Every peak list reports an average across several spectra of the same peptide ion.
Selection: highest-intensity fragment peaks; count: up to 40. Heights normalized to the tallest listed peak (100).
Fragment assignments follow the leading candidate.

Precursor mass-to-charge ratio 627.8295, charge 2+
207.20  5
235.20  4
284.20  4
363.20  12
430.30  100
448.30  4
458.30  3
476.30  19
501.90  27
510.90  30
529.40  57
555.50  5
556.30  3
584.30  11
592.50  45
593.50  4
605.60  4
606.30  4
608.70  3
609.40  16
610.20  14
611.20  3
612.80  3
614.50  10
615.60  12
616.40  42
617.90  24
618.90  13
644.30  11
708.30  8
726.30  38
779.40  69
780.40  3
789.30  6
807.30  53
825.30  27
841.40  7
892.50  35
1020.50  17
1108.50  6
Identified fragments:
207.20 → a2
235.20 → b2
363.20 → b3
430.30 → y3
448.30 → a4
458.30 → b4-H2O
476.30 → b4
501.90 → y8-H2O 2+
510.90 → y8 2+
529.40 → y4
584.30 → y9 2+
616.40 → y5
708.30 → b6-H2O
726.30 → b6
779.40 → y6
780.40 → y6 M+1
825.30 → b7
892.50 → y7
1020.50 → y8
1108.50 → b9
Proposed peptide: SFQIYSVPWK
ID confidence: 99%
Alternative assignments: none
PTMs: none | Monoisotopic mass: 1253.6445 Da | Matched intensity: 68% | Bond coverage: 8 of 9 | Species: Rattus norvegicus

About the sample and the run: Sample from Rattus norvegicus. Peptide fragmentation: CID. MS2 resolution: low (0.5 m/z tolerance).